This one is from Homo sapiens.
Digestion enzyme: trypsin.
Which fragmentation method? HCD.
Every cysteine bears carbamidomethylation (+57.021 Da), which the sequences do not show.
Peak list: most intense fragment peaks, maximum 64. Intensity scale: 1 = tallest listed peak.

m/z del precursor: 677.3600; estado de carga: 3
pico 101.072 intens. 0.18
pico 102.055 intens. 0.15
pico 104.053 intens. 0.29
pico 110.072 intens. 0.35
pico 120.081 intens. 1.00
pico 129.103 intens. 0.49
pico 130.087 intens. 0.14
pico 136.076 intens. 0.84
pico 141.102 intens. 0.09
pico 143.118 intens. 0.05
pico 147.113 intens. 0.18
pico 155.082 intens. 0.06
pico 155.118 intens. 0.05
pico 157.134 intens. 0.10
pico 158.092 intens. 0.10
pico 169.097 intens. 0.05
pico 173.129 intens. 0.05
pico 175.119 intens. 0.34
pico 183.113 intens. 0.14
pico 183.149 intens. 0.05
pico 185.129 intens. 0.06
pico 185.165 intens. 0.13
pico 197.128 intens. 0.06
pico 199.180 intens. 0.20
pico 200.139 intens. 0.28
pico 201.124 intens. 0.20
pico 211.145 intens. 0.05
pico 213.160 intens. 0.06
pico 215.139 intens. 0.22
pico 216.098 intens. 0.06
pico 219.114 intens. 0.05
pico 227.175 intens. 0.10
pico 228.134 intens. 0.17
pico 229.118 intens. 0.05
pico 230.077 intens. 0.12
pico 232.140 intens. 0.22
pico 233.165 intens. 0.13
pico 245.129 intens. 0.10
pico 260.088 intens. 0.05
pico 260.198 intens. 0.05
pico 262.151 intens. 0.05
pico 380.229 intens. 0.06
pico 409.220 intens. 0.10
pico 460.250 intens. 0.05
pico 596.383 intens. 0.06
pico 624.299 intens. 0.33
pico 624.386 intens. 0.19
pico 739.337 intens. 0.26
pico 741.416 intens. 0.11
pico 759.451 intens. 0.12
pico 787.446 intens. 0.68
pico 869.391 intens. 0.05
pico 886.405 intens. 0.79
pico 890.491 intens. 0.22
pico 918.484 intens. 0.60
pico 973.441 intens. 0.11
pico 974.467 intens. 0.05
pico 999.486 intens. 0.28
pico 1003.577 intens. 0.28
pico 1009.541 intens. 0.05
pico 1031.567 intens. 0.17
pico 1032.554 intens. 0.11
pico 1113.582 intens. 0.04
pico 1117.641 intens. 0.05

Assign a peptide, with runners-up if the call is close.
{"VRTPGIYMLIFDNTFSR": "90%"}

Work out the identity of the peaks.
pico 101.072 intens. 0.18 [unknown]
pico 102.055 intens. 0.15 [unknown]
pico 104.053 intens. 0.29 [M immonium]
pico 110.072 intens. 0.35 [unknown]
pico 120.081 intens. 1.00 [b2-17^2]
pico 129.103 intens. 0.49 [unknown]
pico 130.087 intens. 0.14 [unknown]
pico 136.076 intens. 0.84 [Y immonium]
pico 141.102 intens. 0.09 [unknown]
pico 143.118 intens. 0.05 [unknown]
pico 147.113 intens. 0.18 [unknown]
pico 155.082 intens. 0.06 [internal PG]
pico 155.118 intens. 0.05 [unknown]
pico 157.134 intens. 0.10 [unknown]
pico 158.092 intens. 0.10 [y1-17]
pico 169.097 intens. 0.05 [unknown]
pico 173.129 intens. 0.05 [unknown]
pico 175.119 intens. 0.34 [y1]
pico 183.113 intens. 0.14 [unknown]
pico 183.149 intens. 0.05 [unknown]
pico 185.129 intens. 0.06 [unknown]
pico 185.165 intens. 0.13 [unknown]
pico 197.128 intens. 0.06 [unknown]
pico 199.180 intens. 0.20 [internal LI-28]
pico 200.139 intens. 0.28 [unknown]
pico 201.124 intens. 0.20 [unknown]
pico 211.145 intens. 0.05 [unknown]
pico 213.160 intens. 0.06 [unknown]
pico 215.139 intens. 0.22 [unknown]
pico 216.098 intens. 0.06 [internal NT]
pico 219.114 intens. 0.05 [unknown]
pico 227.175 intens. 0.10 [internal LI]
pico 228.134 intens. 0.17 [unknown]
pico 229.118 intens. 0.05 [unknown]
pico 230.077 intens. 0.12 [internal DN]
pico 232.140 intens. 0.22 [unknown]
pico 233.165 intens. 0.13 [unknown]
pico 245.129 intens. 0.10 [internal ML]
pico 260.088 intens. 0.05 [unknown]
pico 260.198 intens. 0.05 [unknown]
pico 262.151 intens. 0.05 [y2]
pico 380.229 intens. 0.06 [unknown]
pico 409.220 intens. 0.10 [y3]
pico 460.250 intens. 0.05 [unknown]
pico 596.383 intens. 0.06 [unknown]
pico 624.299 intens. 0.33 [unknown]
pico 624.386 intens. 0.19 [b6]
pico 739.337 intens. 0.26 [y6]
pico 741.416 intens. 0.11 [unknown]
pico 759.451 intens. 0.12 [a7]
pico 787.446 intens. 0.68 [b7]
pico 869.391 intens. 0.05 [unknown]
pico 886.405 intens. 0.79 [y7]
pico 890.491 intens. 0.22 [a8]
pico 918.484 intens. 0.60 [b8]
pico 973.441 intens. 0.11 [unknown]
pico 974.467 intens. 0.05 [unknown]
pico 999.486 intens. 0.28 [y8]
pico 1003.577 intens. 0.28 [a9]
pico 1009.541 intens. 0.05 [unknown]
pico 1031.567 intens. 0.17 [b9]
pico 1032.554 intens. 0.11 [unknown]
pico 1113.582 intens. 0.04 [unknown]
pico 1117.641 intens. 0.05 [unknown]